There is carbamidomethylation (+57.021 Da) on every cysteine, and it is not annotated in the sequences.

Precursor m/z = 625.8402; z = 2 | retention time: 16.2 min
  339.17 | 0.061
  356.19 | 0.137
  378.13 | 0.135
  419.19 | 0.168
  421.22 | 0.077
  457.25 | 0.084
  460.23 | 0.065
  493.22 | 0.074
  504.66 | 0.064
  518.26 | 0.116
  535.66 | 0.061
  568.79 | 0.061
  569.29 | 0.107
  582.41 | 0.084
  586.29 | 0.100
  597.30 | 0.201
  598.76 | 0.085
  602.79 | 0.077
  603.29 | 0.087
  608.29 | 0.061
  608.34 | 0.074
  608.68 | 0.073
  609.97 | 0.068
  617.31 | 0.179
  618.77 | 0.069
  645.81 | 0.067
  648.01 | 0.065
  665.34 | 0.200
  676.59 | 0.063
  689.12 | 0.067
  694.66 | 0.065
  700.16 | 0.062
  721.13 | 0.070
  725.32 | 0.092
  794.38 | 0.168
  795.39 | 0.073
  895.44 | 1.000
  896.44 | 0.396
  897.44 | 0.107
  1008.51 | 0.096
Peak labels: y8 895.44, y8 isotope 896.44, y6 665.34, y7 794.38, y4 419.19, b2 356.19, y5 518.26, b4-NH3 569.29, b4 586.29, y9 1008.51, b3 457.25, y7 isotope 795.39, y9++ 504.66, b2-NH3 339.17
Assignment: K(+114.04)LTEFVNTGK (firm, 99%)
PTMs: a diglycine remnant of ubiquitin on K1; Formula: C55H91N15O18; Explained intensity: 56%; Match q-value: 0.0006; Residues whose order the peaks leave open: N7-K10

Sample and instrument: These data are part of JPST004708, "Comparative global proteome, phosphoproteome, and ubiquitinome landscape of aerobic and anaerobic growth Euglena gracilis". The sample is from Euglena gracilis. Sample details: strain: NIES-48; material: cells; treatment: aerobic; medium: nitrogen-free modified Cramer-Myers medium pH 3.5; extract: K-epsilon-GG ubiquitin remnant peptide enrichment; method: timsTOF HT, 60 min gradient, DDA. Protein cleavage by trypsin. Fragment tolerance: 0.5 m/z.